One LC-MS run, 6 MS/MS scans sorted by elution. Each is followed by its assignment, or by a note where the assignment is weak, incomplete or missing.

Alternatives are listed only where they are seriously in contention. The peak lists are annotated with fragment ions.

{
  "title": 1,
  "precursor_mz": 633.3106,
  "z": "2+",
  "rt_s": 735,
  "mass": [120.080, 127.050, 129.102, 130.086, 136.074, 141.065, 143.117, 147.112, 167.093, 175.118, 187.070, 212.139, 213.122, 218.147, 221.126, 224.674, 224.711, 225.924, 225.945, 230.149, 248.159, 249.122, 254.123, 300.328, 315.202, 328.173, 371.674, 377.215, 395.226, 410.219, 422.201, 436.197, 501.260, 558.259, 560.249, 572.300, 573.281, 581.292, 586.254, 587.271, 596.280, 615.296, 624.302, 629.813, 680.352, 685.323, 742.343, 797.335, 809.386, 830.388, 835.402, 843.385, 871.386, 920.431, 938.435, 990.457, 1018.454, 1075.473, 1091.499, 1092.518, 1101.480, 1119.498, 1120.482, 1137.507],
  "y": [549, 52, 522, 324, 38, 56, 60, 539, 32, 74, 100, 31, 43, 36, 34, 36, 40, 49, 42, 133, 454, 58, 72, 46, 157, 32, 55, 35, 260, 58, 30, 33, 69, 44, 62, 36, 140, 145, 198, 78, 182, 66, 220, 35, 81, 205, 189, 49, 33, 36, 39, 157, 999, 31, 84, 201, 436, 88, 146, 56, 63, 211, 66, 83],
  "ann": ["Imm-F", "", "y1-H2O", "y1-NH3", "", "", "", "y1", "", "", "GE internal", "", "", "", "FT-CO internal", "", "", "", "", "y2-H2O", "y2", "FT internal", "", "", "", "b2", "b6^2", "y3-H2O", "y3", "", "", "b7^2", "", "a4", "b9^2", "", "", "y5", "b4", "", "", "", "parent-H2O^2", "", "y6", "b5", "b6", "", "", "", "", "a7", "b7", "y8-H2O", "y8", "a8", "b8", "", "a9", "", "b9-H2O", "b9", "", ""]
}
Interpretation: (cam)-NREEVGEFTK, medium, 70%

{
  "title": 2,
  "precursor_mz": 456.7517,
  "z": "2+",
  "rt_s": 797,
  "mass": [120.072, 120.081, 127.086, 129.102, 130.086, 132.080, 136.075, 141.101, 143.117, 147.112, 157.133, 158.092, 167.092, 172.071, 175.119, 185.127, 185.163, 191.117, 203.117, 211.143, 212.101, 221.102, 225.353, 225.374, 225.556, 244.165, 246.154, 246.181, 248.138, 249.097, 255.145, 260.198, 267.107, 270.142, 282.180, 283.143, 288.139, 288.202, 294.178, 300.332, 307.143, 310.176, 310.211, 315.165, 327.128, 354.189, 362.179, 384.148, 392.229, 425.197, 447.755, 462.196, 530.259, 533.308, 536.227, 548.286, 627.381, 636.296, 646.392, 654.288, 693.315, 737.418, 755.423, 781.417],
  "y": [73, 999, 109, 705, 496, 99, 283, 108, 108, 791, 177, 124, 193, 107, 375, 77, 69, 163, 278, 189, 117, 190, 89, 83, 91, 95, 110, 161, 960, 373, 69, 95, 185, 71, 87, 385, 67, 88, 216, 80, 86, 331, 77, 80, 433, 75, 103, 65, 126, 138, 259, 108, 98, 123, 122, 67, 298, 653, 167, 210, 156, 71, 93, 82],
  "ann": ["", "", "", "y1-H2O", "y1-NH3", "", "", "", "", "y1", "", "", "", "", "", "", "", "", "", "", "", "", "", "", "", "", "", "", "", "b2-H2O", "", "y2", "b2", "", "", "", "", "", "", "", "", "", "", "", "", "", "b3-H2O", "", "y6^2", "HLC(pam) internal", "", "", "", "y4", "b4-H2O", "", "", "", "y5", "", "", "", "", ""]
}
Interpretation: EHLC(pam)VLK, medium, 75%

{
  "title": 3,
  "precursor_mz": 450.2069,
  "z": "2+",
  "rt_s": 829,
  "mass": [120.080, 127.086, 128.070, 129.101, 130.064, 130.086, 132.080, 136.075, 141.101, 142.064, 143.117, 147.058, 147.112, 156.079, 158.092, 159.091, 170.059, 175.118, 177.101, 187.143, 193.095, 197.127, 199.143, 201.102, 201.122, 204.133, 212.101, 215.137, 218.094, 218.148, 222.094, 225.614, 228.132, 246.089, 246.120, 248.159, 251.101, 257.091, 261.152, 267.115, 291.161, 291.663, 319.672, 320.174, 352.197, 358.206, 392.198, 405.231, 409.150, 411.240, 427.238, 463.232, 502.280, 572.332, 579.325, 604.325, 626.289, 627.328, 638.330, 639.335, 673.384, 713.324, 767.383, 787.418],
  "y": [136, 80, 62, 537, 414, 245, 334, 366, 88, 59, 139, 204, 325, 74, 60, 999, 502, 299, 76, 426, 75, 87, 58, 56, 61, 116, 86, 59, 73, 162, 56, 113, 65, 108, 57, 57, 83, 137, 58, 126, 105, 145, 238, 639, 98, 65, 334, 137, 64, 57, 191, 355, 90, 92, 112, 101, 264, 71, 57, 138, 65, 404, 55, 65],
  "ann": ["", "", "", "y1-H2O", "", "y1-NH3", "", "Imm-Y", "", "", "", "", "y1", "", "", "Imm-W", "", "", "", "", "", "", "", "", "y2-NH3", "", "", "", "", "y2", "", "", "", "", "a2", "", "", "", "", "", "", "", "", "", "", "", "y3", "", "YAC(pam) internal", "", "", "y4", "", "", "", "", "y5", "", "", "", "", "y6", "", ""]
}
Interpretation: WSYAC(pam)AK, fairly high, 90%
Modified residues: propionamide on C5
Precursor error: -1.6 ppm
Share of listed intensity explained: 38%
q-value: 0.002
Order taken from the database: none

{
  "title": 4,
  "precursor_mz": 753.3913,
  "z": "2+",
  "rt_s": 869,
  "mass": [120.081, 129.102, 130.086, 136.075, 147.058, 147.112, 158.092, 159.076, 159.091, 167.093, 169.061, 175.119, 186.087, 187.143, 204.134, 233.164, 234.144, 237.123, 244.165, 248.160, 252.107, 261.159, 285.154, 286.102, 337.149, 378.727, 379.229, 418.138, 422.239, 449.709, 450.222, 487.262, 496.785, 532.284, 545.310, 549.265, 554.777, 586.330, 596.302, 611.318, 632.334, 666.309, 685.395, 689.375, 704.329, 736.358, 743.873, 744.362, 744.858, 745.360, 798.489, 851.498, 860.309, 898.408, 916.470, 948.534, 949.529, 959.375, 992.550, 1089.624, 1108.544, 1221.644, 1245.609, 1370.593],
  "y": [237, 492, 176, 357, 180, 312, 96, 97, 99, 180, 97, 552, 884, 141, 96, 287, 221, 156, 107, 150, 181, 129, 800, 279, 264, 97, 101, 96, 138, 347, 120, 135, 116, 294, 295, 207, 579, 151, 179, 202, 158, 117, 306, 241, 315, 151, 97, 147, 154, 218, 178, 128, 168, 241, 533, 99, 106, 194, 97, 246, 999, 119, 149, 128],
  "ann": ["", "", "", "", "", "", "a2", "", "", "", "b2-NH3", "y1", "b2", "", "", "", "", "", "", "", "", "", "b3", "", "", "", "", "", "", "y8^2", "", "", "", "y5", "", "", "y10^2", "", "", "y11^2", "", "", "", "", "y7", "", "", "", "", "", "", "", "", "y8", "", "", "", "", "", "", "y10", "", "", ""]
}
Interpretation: GQVLPIH(cam)GDGSNVR, medium, 65%; alternatively GQVLPIHGD(cam)GSNVR, very low, 5%
The peaks do not settle the modification site.

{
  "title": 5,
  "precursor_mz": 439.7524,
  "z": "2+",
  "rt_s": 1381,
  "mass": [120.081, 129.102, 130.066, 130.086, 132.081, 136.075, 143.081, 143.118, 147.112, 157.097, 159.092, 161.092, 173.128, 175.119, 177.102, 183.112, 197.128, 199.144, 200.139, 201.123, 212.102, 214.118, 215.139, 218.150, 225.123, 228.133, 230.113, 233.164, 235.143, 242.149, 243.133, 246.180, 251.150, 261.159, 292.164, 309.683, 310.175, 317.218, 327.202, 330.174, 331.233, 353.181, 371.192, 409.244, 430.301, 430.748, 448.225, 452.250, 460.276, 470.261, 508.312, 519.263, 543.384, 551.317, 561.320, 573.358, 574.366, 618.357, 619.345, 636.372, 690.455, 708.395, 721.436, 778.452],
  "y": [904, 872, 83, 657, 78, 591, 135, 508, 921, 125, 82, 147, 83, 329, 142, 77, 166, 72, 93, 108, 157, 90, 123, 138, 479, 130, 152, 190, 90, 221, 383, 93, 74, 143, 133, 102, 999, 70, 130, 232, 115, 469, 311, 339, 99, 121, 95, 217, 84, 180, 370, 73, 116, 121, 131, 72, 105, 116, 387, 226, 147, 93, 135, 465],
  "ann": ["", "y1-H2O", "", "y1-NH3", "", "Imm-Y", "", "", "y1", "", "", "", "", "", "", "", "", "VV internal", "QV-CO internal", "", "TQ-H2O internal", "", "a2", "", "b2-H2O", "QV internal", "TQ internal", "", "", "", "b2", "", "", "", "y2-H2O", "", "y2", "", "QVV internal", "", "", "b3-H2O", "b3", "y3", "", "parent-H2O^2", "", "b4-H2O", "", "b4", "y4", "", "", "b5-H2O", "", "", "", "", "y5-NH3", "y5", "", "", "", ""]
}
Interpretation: (fo)-LTQVVYK, fairly high, 85%
Modified residues: formylation on the N-terminus
Precursor error: -0.8 ppm
Share of listed intensity explained: 58%
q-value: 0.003
Order taken from the database: L1-T2

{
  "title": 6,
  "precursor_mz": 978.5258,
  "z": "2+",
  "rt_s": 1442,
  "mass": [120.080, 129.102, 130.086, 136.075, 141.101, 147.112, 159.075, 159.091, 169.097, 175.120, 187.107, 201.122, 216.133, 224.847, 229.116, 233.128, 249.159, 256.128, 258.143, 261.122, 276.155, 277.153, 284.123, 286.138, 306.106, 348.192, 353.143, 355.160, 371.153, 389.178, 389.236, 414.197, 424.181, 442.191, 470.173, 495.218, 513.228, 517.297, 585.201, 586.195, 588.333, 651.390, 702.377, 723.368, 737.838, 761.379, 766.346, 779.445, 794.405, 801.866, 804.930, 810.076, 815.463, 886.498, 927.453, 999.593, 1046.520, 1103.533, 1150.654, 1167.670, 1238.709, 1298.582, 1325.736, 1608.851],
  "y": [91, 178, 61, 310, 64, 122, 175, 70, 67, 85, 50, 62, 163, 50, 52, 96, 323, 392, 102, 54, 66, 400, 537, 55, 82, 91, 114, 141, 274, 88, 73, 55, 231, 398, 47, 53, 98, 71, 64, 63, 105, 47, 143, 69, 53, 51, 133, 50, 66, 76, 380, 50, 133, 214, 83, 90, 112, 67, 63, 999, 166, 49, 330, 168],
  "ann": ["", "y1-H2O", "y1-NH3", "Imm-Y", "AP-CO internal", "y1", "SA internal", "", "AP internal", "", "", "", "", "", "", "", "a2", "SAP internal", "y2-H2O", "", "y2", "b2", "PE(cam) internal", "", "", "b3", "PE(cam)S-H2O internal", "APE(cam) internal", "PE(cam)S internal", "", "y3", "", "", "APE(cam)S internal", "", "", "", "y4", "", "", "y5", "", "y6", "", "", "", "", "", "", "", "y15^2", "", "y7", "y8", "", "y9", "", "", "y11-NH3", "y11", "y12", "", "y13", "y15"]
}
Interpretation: LYAPE(cam)SAPALALNAQIEK, medium, 75%

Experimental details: The sample was prepared from Arabidopsis thaliana. Sample conditions: material: anthers; time: flower stage 12-15; extract: immunoprecipitate. The digestion used trypsin. The peptide ions were fragmented by HCD; the mass spectrometer was LTQ.